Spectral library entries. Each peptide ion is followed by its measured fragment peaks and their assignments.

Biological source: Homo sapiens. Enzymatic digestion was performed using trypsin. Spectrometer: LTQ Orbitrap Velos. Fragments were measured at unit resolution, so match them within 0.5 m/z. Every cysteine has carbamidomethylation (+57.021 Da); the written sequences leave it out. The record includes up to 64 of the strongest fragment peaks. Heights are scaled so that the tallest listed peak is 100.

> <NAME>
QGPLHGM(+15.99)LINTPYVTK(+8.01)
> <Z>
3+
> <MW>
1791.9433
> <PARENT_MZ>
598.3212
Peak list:
	199.20 <1>
	246.17 <2>
	256.25 <2> [y2]
	258.28 <1>
	261.18 <1>
	308.11 <1>
	314.42 <1>
	342.20 <7>
	343.21 <2>
	358.89 <2>
	360.38 <9>
	361.22 <2>
	402.91 <5>
	406.89 <5>
	416.91 <23> [b8-H2O++]
	425.84 <6> [b8++]
	427.32 <7>
	455.23 <10>
	459.51 <22>
	468.43 <9>
	473.47 <23> [b9-H2O++]
	482.43 <9> [b9++]
	515.34 <4> [b5-H2O]
	526.99 <5>
	530.45 <9> [b10-H2O++]
	571.26 <28>
	580.51 <21>
	581.43 <17>
	586.67 <100>
	587.37 <14>
	589.10 <18>
	589.90 <11>
	615.36 <15> [y5]
	699.55 <4>
	711.08 <10> [b13-H2O++]
	716.41 <9> [y6]
	720.33 <7>
	721.36 <4>
	740.36 <27>
	741.38 <16>
	760.59 <5>
	804.65 <8> [y14++]
	812.44 <8> [y7-H2O]
	813.41 <5>
	830.44 <55> [y7]
	831.43 <22> [y7 iso1]
	832.49 <7>
	833.40 <22> [y15++ or b8-NH3]
	834.41 <9>
	888.69 <2>
	943.52 <5> [y8]
	944.51 <2> [y8 iso1]
	945.51 <2>
	946.45 <4> [b9-NH3]
	947.46 <2> [b9-NH3 iso1]
	949.49 <5>
	950.48 <3>
	982.56 <3>
	1049.45 <1>
	1056.60 <2> [y9]
Match confidence: secure

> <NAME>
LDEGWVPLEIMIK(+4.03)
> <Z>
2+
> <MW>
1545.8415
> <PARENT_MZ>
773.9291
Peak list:
	355.12 <3>
	358.14 <2> [b3]
	373.12 <3>
	395.26 <3> [y3]
	415.18 <3> [b4]
	426.20 <3>
	454.17 <6>
	472.22 <3>
	478.32 <3>
	488.17 <3>
	508.34 <3> [y4]
	553.28 <4>
	567.28 <3>
	573.25 <6> [a5]
	583.24 <7> [b5-H2O]
	587.26 <4>
	601.21 <17> [b5]
	602.26 <4> [b5 iso1]
	659.73 <5>
	660.41 <4>
	672.19 <7>
	674.93 <9>
	682.31 <10> [b6-H2O]
	700.32 <40> [b6]
	701.34 <13> [b6 iso1]
	717.73 <7>
	755.57 <5>
	756.42 <15>
	757.38 <6>
	758.54 <3>
	761.59 <3>
	762.41 <6>
	765.05 <9> [parent-H2O++]
	829.30 <2>
	833.38 <4>
	845.48 <2>
	846.52 <7>
	847.49 <100> [y7]
	848.45 <39> [y7 iso1]
	849.25 <3>
	856.47 <2>
	906.56 <2>
	910.56 <2> [b8]
	915.62 <3>
	943.55 <2>
	944.52 <2>
	945.52 <4>
	946.52 <52> [y8]
	947.54 <25> [y8 iso1]
	1007.65 <3>
	1039.51 <3> [b9]
	1040.46 <2> [b9 iso1]
	1047.55 <2>
	1052.59 <2>
	1053.63 <2>
	1073.61 <2>
	1102.37 <2>
	1132.58 <7> [y9]
	1133.60 <4> [y9 iso1]
	1152.50 <3> [b10]
	1153.48 <2> [b10 iso1]
	1189.59 <8> [y10]
	1190.60 <4> [y10 iso1]
	1396.56 <2>
Match confidence: secure

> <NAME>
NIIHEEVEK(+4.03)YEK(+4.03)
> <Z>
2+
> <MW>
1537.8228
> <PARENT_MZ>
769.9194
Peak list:
	228.14 <3> [b2]
	251.17 <3>
	280.19 <3> [y2]
	341.20 <8> [b3]
	380.13 <2>
	425.25 <3> [y3-H2O]
	443.21 <10> [y3]
	444.24 <3> [y3 iso1]
	450.24 <3> [a4]
	478.22 <9> [b4]
	479.26 <2> [b4 iso1]
	575.32 <15> [y4]
	576.33 <4> [y4 iso1]
	590.51 <13>
	591.26 <4>
	599.87 <64> [y9++]
	607.30 <10> [b5]
	630.19 <4>
	647.18 <5>
	656.42 <100> [y10++]
	681.09 <5>
	686.16 <6>
	694.98 <29> [b11++]
	703.71 <11>
	704.37 <18> [y5]
	713.00 <10> [y11++]
	736.37 <10> [b6]
	752.48 <20>
	760.71 <21> [parent-H2O++]
	761.46 <52>
	802.57 <3>
	803.44 <8> [y6]
	804.43 <3> [y6 iso1]
	835.39 <13> [b7]
	836.37 <5> [b7 iso1]
	914.46 <4> [y7-H2O]
	931.51 <3>
	932.45 <17> [y7]
	933.45 <7> [y7 iso1]
	947.38 <4> [b8-NH3]
	964.39 <26> [b8]
	965.38 <13> [b8 iso1]
	1043.48 <5> [y8-H2O]
	1048.39 <3>
	1060.46 <4>
	1061.47 <33> [y8]
	1062.43 <14> [y8 iso1]
	1096.51 <11> [b9]
	1097.48 <6> [b9 iso1]
	1161.45 <3>
	1180.55 <4> [y9-H2O]
	1181.54 <2>
	1197.51 <6>
	1198.50 <46> [y9]
	1199.51 <27> [y9 iso1]
	1241.54 <8> [b10-H2O]
	1242.55 <5>
	1259.67 <4> [b10]
	1260.60 <3> [b10 iso1]
	1310.55 <2>
	1311.58 <15> [y10]
	1312.57 <10> [y10 iso1]
	1388.56 <8> [b11]
	1389.61 <7> [b11 iso1]
Match confidence: secure

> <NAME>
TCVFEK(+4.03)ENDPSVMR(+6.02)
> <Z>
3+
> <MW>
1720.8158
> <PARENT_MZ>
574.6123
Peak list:
	226.96 <3>
	228.03 <1>
	234.06 <1>
	260.11 <1>
	262.00 <11> [b2]
	262.99 <1>
	270.05 <6>
	297.10 <5>
	298.14 <11> [y5++]
	312.12 <1>
	315.10 <6>
	316.08 <2>
	355.39 <2>
	361.09 <6> [b3]
	362.13 <2> [b3 iso1]
	400.19 <1>
	411.21 <2> [y3]
	416.50 <7>
	417.31 <3>
	428.17 <3>
	471.52 <2>
	480.55 <4>
	488.53 <2>
	498.22 <6> [y4]
	540.88 <8>
	555.69 <11> [b9-NH3++ or b9-H2O++]
	556.44 <16>
	557.24 <8>
	562.85 <7>
	564.43 <42> [b9++]
	565.41 <19>
	595.26 <33> [y5]
	607.57 <6>
	672.07 <2>
	672.85 <2>
	681.13 <49> [y11++]
	681.76 <22>
	710.26 <3> [y6]
	721.97 <7>
	730.08 <15>
	730.94 <100> [y12++]
	731.84 <3>
	767.31 <4>
	768.32 <2>
	810.97 <4> [y13++]
	831.32 <8>
	832.32 <20>
	833.32 <7>
	834.32 <3>
	835.34 <2>
	866.29 <5>
	867.27 <2>
	898.12 <1>
	943.30 <1>
	960.35 <3>
	976.40 <1>
	1033.36 <1>
	1127.33 <3> [b9]
	1128.34 <2> [b9 iso1]
Match confidence: secure

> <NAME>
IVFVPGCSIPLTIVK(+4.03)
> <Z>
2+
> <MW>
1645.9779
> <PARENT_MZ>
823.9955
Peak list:
	287.13 <1>
	315.13 <5>
	346.14 <2>
	360.15 <16> [b3]
	361.16 <4> [b3 iso1]
	431.25 <10> [a4]
	432.24 <3>
	459.23 <16> [b4]
	460.24 <4> [b4 iso1]
	546.32 <2>
	547.24 <1>
	593.54 <1>
	594.91 <40> [y11++]
	595.87 <3>
	633.52 <2>
	644.49 <15> [y12++]
	673.49 <2>
	674.41 <11> [y6]
	675.42 <4> [y6 iso1]
	717.74 <6>
	718.40 <4>
	789.21 <5>
	793.47 <5>
	798.02 <7>
	806.42 <16>
	807.38 <8>
	809.47 <5>
	811.56 <5>
	815.06 <10> [parent-H2O++]
	854.59 <5>
	855.41 <5>
	874.49 <3> [y8]
	883.60 <6>
	906.44 <2>
	910.87 <3>
	915.27 <2>
	941.06 <3>
	969.60 <3>
	972.45 <3>
	973.41 <7> [b9]
	974.41 <3> [b9 iso1]
	976.54 <3>
	1009.63 <3>
	1022.63 <3>
	1034.53 <2> [y9]
	1048.55 <2>
	1061.54 <2>
	1072.52 <2>
	1073.51 <4> [y10-H2O]
	1091.54 <4> [y10]
	1092.52 <2> [y10 iso1]
	1130.48 <3>
	1132.40 <2>
	1133.49 <2>
	1139.00 <4>
	1185.58 <1>
	1186.54 <3>
	1187.54 <10>
	1188.56 <100> [y11]
	1189.54 <57> [y11 iso1]
	1190.53 <10>
	1287.57 <4>
	1288.67 <3>
	1434.67 <1>
Match confidence: secure